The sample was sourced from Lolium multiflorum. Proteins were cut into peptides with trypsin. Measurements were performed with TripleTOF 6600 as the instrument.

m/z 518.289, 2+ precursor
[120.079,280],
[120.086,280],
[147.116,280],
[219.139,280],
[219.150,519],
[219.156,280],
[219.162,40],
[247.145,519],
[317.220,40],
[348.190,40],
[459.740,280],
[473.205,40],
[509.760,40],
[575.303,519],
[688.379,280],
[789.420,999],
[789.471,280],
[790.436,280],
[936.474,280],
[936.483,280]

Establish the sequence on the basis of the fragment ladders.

Precursor m/z 518.289 at 2+ works out to 1034.563 Da neutral mass.

In the y series, reading runs from the C-terminus and begins at water plus a proton (19.018):
y1 147.116: +128.098 = K
y3 317.220: +170.104 = a gap, perhaps A + V, or G + L/I
y5 575.303: +258.083 = perhaps E + E
y6 688.379: +113.076 = L/I
y7 789.420: +101.041 = T
y8 936.483: +147.063 = F
Step from the final y ion to the whole peptide (MH+): 99.09 = V

b ladder, starting at 1.007 for a proton, read from the N-terminus:
b2 247.145: +246.138 = a gap, perhaps F + V
b3 348.190: +101.045 = T

So far the sequence reads VFTL[258.083 Da][170.104 Da]K, with masses in place of the unread parts. Any L could be I.

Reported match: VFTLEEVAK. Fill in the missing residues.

EE weighs 258.085, for the gap of 258.083.
VA weighs 170.106, for the gap of 170.104.
Peptide mass: 1034.565 Da (calculated).

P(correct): 99%
Identified fragments:
147.116 → y1
317.220 → y3
575.303 → y5
688.379 → y6
789.420 → y7
936.483 → y8
247.145 → b2
348.190 → b3
459.740 → y8-18(2+)
219.150 → a2
509.760 → precursor-17(2+)
120.079 → immonium F
790.436 → y7 isotope